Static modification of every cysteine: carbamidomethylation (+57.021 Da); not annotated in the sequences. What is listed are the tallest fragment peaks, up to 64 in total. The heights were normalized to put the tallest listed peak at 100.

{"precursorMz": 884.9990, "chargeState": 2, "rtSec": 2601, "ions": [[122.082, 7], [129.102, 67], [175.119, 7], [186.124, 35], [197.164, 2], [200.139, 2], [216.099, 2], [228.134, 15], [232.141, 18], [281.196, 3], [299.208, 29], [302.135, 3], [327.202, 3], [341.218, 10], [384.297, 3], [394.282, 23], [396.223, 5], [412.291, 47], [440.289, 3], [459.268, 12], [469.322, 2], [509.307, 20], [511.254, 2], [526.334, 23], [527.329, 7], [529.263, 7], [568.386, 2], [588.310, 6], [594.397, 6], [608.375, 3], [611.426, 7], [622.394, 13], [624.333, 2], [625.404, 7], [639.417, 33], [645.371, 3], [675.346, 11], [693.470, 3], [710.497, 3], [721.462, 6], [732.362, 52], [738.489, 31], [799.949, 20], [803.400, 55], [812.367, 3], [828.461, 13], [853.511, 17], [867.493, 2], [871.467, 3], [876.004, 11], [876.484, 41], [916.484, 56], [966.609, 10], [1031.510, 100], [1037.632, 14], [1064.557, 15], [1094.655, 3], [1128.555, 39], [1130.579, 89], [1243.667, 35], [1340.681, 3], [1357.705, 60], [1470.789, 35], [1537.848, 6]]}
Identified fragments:
175.119  y1
232.141  y2
459.268  y4
588.310  y5
675.346  y6
732.362  y7
803.400  y8
916.484  y9
1031.510  y10
1130.579  y11
1243.667  y12
1357.705  y13
1470.789  y14
799.949  y15++
828.461  y16++
299.208  b3
412.291  b4
526.334  b5
639.417  b6
738.489  b7
853.511  b8
966.609  b9
1037.632  b10
1094.655  b11
1537.848  b15
1340.681  y13-NH3
281.196  b3-H2O
394.282  b4-H2O
509.307  b5-NH3
622.394  b6-NH3
721.462  b7-NH3
384.297  a4
611.426  a6
710.497  a7
876.484  p-NH3++
186.124  internal GK
200.139  internal LN-CO
216.099  internal AGS
228.134  internal LN
327.202  internal NLV
341.218  internal LNL
440.289  internal LNLV
Proposed sequence: IGKLNLVDLAGSENIGR (99%)
Molecular formula: C76H133N23O25 | Monoisotopic mass: 1767.9843 Da | Mass error: -0.5 ppm | Intensity explained: 83% | Cleavages seen: 15 of 16 | From protein: Kinesin-like protein KIF11 (KIF11, P52732) | Taxon: Homo sapiens | Measured neutral mass: 1767.983 Da | Order not shown by the fragments: N14-I15

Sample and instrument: The sample was sourced from Homo sapiens. Sample details: strain: HEK293; material: cells; extract: anti-FLAG immunoprecipitate. Proteins were cut into peptides with trypsin. How were the ions fragmented? By HCD.